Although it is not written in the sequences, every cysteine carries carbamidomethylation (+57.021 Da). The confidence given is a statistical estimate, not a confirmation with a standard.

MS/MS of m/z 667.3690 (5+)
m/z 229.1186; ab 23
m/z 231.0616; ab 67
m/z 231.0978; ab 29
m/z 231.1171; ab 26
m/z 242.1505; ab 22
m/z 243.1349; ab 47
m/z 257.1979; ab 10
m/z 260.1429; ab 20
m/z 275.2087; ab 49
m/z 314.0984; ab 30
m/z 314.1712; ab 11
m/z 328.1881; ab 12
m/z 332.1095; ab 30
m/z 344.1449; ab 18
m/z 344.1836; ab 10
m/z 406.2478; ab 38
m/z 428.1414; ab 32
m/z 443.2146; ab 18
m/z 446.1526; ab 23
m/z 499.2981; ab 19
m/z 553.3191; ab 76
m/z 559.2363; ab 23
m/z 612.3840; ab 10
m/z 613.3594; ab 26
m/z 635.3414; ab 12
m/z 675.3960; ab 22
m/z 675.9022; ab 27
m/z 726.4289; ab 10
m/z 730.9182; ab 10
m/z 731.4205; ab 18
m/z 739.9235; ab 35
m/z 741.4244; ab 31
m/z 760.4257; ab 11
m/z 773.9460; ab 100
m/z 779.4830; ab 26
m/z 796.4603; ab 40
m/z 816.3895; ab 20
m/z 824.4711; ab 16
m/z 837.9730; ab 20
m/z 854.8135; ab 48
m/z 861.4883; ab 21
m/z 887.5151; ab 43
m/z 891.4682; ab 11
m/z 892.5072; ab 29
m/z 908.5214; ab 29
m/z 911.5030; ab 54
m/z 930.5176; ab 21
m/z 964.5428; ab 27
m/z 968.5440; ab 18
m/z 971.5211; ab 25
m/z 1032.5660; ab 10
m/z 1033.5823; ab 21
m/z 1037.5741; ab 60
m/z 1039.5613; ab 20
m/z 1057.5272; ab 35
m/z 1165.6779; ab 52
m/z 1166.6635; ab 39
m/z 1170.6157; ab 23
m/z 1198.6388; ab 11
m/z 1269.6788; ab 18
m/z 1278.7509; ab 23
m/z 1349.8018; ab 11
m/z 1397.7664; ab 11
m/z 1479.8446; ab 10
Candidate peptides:
#1 VIDDTNITRLQLETEIEALKEELLFMKK	99%
Precursor mass error: +4.1 ppm
Bond coverage: 18 of 27
Source protein: Keratin, type I cytoskeletal 18 (KRT18, P05783)
Position in protein: 188-215
Precursor neutral mass: 3331.809 Da
Order not shown by the fragments: V1-D3, T8-Q11, L12-E13, T14-E15
Fragment annotation:
257.1979	y2-18
275.2087	y2
314.0984	internal-DDT-18
314.1712	internal-IEA
328.1881	b3
332.1095	internal-DDT
344.1449	internal-IDD
344.1836	internal-LET
406.2478	y3
443.2146	b4
446.1526	internal-DDTN
499.2981	internal-TRLQ
553.3191	y4
635.3414	b11(2+)
675.3960	y11(2+)
675.9022	y11(2+)+i
730.9182	y12-18(2+)
739.9235	y12(2+)
779.4830	y6
796.4603	y13(2+)
854.8135	y21(3+)
892.5072	y22(3+)
908.5214	y7
911.5030	y15(2+)
930.5176	y23(3+)
1032.5660	y17(2+)
1037.5741	y8
1165.6779	y9
1269.6788	b11
1278.7509	y10
1349.8018	y11

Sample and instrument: The sample was taken from Homo sapiens. Sample details: material: colon mucosa biopsy (sigmoid); clinical group: ulcerative colitis (non-inflamed tissue); method: nanoLC C18, Q Exactive Plus, positive DDA, label-free. The peptides come from proteins digested with trypsin. Peptide fragmentation: HCD.